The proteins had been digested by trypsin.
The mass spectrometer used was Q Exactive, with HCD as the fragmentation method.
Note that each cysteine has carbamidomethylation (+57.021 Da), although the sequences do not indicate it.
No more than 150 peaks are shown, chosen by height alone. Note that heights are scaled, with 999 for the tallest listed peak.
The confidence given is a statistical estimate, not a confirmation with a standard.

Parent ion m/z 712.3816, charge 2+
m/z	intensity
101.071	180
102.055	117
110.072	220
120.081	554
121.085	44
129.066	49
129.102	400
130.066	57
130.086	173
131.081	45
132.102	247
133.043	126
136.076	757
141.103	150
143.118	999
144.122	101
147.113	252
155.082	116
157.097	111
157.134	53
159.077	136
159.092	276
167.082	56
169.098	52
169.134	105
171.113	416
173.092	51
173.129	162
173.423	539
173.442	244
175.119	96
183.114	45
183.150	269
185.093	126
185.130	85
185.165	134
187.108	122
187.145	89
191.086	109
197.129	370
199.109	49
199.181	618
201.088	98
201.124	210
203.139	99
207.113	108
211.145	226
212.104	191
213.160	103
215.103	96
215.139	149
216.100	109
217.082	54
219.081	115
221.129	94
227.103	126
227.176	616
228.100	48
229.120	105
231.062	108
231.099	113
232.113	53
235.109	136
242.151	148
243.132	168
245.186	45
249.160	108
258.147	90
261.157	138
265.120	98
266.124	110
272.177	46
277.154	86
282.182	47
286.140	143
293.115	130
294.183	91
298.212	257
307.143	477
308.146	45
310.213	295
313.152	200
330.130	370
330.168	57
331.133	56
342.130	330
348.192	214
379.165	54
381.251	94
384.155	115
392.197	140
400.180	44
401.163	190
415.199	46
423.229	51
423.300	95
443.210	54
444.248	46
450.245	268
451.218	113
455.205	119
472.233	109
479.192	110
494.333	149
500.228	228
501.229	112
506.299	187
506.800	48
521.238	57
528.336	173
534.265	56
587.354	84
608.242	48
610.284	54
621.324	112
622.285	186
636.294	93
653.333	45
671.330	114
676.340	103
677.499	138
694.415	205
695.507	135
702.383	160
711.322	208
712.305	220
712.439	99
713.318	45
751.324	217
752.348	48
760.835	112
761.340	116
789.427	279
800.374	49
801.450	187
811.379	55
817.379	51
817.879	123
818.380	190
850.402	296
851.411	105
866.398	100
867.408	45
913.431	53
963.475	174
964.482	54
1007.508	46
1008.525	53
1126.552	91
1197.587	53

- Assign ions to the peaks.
  y1 +K 147.113
y2 +N 261.157
y3 +M 392.197
y4 +E 521.238
y5 +T 622.285
y6 +E 751.324
y7 +V 850.402
y8 +L 963.475
y9 +Y 1126.552
y10 +A 1197.587
b2 +LL 227.176
b3 +A 298.212
y1-H2O 129.102
y1-NH3 130.086
a2 199.181
E immonium 102.055
Y immonium 136.076
y7 isotope 851.411
y8 isotope 964.482

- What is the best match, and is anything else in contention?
  - LLAYLVETEMNK 99%